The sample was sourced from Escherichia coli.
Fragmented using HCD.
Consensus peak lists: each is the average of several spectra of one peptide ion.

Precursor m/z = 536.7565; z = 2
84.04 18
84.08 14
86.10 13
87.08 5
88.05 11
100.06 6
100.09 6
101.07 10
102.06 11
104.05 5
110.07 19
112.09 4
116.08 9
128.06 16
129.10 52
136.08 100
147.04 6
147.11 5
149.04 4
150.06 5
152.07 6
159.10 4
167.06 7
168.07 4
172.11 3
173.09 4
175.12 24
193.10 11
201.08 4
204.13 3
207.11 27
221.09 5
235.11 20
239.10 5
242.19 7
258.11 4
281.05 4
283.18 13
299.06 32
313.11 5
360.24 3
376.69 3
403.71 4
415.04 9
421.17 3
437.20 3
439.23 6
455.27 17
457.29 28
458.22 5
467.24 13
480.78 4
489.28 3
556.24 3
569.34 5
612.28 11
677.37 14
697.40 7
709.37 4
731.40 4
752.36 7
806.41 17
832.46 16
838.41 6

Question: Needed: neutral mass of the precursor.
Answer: That works out to 1071.498 Da: (m/z − 1.00728) × 2.

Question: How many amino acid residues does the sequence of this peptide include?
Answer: 9 residues.

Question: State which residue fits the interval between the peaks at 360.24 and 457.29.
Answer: The distance between the peaks is 97.05, which fits the residue mass of proline (P), 97.05.

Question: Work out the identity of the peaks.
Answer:
- 84.04: Imm-E-H2O
- 84.08: Imm-K-NH3
- 102.06: Imm-E
- 112.09: Imm-R-NH3
- 136.08: Imm-Y
- 175.12: y1
- 207.11: a2
- 235.11: b2
- 258.11: int AEG
- 283.18: int PGK
- 360.24: y3
- 421.17: b4
- 457.29: y4
- 709.37: y6
- 838.41: y7

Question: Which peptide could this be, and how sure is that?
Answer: YAEGY[Dioxidation]PGKR - very strong

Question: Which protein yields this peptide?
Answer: Serine hydroxymethyltransferase (glyA, P0A825), residues 55 to 63.

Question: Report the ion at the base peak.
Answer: At m/z 136.08: Imm-Y, corresponding to the immonium ion of tyrosine.

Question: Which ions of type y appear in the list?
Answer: y1, y3, y4, y6 and y7.

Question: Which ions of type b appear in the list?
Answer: b2 and b4.